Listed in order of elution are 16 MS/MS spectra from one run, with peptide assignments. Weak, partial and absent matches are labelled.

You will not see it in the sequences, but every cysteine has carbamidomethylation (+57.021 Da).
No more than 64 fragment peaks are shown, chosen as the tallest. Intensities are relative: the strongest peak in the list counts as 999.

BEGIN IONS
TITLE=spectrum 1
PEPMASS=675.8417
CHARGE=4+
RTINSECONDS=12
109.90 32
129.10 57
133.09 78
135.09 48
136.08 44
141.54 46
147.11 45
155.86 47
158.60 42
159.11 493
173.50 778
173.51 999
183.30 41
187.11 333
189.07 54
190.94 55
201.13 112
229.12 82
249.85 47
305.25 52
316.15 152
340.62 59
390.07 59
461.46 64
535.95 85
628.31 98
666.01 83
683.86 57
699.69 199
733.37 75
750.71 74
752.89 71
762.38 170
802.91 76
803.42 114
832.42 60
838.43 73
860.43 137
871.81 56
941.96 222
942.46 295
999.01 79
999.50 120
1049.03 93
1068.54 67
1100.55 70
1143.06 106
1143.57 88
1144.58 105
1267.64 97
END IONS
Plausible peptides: no reliable match

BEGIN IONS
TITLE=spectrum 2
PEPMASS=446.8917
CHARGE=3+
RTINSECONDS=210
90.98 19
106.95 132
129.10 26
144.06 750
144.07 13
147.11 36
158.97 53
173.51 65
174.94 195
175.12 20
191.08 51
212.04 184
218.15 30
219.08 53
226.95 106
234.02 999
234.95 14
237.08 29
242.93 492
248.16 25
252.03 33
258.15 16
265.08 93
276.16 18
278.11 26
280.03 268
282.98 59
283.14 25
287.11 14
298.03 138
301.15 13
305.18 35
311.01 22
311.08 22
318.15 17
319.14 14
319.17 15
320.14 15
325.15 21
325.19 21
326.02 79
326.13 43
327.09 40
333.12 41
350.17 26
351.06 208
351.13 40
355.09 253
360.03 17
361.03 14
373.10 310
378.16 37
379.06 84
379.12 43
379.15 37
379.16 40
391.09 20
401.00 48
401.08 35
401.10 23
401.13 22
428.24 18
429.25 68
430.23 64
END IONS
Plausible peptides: no reliable match

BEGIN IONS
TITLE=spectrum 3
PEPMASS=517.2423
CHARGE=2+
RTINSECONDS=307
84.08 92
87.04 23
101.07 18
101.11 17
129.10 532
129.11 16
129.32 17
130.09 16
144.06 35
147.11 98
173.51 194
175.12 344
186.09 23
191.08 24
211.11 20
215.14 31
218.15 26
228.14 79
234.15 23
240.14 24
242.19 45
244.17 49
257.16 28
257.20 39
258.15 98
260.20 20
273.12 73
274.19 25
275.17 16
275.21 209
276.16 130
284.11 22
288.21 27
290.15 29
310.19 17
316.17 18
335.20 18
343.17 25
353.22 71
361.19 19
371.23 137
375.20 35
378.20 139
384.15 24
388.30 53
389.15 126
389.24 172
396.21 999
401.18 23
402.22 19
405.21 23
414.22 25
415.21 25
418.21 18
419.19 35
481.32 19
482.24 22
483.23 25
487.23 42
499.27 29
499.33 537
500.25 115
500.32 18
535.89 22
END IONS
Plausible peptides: no confident match

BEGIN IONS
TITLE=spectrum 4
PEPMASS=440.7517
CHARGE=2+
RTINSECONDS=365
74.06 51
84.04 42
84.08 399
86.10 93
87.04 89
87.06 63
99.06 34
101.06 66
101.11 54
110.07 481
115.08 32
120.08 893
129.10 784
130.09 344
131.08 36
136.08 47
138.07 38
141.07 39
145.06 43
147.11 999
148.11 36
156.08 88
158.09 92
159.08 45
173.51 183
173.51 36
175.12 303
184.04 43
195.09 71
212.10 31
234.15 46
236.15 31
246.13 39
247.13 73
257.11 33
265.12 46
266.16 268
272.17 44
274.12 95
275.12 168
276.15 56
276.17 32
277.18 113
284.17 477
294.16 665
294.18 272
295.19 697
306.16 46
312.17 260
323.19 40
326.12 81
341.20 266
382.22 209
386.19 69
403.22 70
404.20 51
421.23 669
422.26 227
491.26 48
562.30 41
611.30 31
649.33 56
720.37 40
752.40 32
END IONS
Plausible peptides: no reliable match

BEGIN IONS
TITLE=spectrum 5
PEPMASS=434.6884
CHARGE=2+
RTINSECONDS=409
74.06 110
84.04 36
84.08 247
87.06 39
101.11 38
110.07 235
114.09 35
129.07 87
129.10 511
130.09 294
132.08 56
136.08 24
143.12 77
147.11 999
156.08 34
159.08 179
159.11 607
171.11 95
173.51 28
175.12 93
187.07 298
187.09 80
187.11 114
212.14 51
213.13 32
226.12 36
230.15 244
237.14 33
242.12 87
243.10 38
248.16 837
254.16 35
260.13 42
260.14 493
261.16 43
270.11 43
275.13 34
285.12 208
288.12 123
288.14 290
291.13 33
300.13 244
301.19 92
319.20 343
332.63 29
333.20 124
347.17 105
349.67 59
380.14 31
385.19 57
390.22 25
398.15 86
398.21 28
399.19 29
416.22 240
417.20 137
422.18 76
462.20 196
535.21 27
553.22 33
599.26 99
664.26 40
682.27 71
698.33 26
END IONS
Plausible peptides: unassigned

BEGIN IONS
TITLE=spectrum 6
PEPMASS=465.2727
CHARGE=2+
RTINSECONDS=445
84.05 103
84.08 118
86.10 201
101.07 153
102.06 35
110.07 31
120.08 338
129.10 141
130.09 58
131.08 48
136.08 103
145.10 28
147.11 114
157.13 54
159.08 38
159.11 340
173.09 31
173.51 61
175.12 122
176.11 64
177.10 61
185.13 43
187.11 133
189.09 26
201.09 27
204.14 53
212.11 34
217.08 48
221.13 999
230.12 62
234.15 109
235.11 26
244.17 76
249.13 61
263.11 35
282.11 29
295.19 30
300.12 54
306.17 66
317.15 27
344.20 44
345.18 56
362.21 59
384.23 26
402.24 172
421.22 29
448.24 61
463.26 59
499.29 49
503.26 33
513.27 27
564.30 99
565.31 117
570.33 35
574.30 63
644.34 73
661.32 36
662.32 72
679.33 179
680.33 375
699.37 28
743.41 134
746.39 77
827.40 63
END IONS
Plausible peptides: unidentified

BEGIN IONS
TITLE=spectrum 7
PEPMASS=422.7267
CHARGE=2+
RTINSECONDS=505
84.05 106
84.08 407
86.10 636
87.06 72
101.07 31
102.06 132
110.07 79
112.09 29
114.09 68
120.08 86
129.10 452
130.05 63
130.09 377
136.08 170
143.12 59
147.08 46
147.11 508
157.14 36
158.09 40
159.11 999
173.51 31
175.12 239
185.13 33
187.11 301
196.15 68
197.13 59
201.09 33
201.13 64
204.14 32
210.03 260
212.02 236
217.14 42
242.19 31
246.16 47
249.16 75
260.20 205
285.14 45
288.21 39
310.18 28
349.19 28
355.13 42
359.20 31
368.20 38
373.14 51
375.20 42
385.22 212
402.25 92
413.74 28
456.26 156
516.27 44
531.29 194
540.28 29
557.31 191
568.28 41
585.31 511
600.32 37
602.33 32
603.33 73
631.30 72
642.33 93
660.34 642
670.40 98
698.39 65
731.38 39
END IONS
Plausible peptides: no peptide assigned

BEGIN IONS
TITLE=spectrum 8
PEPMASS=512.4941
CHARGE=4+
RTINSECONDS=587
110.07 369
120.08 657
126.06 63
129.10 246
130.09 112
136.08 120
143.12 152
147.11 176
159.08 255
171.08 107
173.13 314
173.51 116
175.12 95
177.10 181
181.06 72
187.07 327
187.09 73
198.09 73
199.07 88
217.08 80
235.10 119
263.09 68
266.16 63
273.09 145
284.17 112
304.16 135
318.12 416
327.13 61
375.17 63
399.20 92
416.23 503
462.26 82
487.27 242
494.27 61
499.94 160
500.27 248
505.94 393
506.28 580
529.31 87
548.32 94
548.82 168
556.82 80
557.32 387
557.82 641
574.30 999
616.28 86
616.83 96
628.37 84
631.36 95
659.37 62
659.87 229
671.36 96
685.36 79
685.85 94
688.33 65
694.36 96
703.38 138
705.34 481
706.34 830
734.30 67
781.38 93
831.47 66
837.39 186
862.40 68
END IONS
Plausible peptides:
  SIGDYHSTQPVKEGEDER 0.90
Mods: none
Share of listed intensity explained: 10%
Backbone bonds with an ion: 5 of 17
Protein: Phosphoadenosine phosphosulfate reductase (MET16, P18408)
Protein's organism: Saccharomyces cerevisiae
Annotation:
y1+ +R	175.12
y2+ +E	304.16
y6+	734.30
y7+ +K	862.40
y16+++	616.28
a2+	173.13
Imm-H	110.07
Imm-Y	136.08

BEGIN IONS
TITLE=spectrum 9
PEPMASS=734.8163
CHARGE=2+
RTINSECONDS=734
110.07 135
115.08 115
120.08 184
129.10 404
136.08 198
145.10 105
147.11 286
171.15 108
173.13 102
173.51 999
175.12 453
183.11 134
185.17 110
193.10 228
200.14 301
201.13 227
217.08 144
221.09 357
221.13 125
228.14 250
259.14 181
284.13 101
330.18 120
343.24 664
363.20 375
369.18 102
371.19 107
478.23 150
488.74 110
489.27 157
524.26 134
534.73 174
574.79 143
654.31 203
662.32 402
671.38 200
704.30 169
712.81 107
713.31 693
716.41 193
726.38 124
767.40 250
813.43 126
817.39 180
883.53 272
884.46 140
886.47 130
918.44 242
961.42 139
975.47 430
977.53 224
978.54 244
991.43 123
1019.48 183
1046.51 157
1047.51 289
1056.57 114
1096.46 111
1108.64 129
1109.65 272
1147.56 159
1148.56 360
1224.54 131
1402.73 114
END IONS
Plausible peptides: unknown

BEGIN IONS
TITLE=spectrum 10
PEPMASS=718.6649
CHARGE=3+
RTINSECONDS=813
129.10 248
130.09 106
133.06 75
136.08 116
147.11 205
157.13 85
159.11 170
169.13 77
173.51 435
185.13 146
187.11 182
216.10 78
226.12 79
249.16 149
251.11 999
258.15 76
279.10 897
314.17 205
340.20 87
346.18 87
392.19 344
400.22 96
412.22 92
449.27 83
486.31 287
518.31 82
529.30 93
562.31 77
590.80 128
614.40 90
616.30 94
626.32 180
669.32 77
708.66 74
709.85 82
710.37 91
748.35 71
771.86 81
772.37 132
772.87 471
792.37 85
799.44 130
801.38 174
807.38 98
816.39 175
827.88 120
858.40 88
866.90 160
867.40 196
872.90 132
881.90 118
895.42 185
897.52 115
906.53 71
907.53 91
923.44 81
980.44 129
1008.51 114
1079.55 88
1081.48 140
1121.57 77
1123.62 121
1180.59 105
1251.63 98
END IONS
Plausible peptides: not identified

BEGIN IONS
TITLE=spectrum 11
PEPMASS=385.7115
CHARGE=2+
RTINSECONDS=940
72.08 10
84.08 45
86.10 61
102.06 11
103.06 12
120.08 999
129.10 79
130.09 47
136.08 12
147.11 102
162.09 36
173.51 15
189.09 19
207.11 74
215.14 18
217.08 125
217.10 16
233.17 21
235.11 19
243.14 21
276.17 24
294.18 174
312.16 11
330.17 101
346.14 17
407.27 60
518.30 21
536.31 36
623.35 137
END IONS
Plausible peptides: unknown

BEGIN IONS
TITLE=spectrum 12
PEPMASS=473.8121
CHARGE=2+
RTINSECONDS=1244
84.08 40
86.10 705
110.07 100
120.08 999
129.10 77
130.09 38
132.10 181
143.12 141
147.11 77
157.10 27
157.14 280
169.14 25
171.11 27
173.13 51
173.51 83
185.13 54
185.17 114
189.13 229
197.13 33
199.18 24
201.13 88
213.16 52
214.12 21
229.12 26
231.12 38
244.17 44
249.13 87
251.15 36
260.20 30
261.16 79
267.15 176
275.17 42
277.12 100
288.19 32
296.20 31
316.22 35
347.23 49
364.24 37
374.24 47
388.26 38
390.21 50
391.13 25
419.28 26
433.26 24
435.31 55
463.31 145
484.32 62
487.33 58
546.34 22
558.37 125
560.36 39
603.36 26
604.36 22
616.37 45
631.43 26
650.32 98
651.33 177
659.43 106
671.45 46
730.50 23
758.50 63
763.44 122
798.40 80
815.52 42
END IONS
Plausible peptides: no confident match

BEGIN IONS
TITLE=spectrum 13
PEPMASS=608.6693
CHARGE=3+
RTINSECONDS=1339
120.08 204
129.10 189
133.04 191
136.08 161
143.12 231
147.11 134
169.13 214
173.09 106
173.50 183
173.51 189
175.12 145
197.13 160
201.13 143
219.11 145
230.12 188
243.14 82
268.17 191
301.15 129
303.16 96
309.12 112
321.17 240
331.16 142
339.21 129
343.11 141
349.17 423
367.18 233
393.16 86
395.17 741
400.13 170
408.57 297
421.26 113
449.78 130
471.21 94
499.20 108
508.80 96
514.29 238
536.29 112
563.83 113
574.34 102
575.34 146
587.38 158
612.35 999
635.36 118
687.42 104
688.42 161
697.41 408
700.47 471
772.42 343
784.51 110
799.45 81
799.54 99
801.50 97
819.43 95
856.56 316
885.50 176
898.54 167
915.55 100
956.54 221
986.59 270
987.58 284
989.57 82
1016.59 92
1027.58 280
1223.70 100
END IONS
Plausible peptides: unidentified

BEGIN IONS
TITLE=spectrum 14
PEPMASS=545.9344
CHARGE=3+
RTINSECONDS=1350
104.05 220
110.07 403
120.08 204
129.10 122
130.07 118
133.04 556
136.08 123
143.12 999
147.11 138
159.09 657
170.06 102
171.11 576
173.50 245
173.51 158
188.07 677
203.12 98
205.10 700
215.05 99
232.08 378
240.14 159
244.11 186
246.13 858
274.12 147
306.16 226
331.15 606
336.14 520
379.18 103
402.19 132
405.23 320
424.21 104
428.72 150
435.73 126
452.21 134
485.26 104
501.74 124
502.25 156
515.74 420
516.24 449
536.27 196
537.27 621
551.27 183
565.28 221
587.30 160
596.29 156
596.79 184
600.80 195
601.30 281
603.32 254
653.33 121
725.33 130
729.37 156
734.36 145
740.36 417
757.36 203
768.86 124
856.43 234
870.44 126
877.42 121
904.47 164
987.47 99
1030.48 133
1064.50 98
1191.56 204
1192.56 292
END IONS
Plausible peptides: not identified

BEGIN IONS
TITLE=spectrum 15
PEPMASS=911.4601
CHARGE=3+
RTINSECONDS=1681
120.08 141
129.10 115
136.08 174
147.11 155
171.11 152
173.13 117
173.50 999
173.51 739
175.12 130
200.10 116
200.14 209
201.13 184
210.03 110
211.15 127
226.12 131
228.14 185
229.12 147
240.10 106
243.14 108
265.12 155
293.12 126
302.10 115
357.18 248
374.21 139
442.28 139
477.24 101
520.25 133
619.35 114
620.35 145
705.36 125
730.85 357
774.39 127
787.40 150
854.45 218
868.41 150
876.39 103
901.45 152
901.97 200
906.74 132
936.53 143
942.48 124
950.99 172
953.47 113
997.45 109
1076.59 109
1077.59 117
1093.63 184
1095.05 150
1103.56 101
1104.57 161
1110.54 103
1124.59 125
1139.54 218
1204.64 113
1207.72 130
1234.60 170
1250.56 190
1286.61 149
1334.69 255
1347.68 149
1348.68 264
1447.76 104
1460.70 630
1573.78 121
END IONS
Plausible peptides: no peptide assigned

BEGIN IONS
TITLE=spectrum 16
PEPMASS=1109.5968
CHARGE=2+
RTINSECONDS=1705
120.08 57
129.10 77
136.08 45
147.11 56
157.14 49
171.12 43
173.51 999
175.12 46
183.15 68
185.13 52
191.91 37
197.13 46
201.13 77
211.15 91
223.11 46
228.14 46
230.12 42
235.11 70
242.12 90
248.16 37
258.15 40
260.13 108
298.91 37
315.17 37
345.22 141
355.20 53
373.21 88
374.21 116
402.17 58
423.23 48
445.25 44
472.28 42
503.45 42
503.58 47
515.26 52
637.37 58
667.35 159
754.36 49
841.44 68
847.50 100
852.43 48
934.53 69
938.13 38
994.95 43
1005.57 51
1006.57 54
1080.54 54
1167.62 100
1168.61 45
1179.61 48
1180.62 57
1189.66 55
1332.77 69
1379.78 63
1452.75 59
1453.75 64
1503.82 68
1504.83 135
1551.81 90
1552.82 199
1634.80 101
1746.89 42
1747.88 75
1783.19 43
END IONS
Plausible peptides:
  LSDQASLGDLNVASPLLTFEK 0.90
Mods: none
Share of listed intensity explained: 16%
Backbone bonds with an ion: 9 of 20
Protein: SEH-associated protein 4 (SEA4, P38164)
Protein's organism: Saccharomyces cerevisiae
Annotation:
y1+ +K	147.11
y3+ +FE	423.23
y5+ +LT	637.37
y7+ +PL	847.50
y8+ +S	934.53
y9+ +A	1005.57
y14+	1503.82
b2+ +LS	201.13
b5+ +DQA	515.26
y1-H2O+	129.10
y2-H2O+	258.15
Imm-F	120.08
y9+ isotope	1006.57

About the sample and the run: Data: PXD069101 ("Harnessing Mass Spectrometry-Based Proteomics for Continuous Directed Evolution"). The sample was sourced from Saccharomyces cerevisiae. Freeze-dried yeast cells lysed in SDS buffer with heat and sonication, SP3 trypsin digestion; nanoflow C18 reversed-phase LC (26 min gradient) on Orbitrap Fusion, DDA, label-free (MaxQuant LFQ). The sample: method: nano C18 LC, Orbitrap Fusion DDA, label-free. The digest was prepared with trypsin. Tandem mass spectra were obtained by HCD.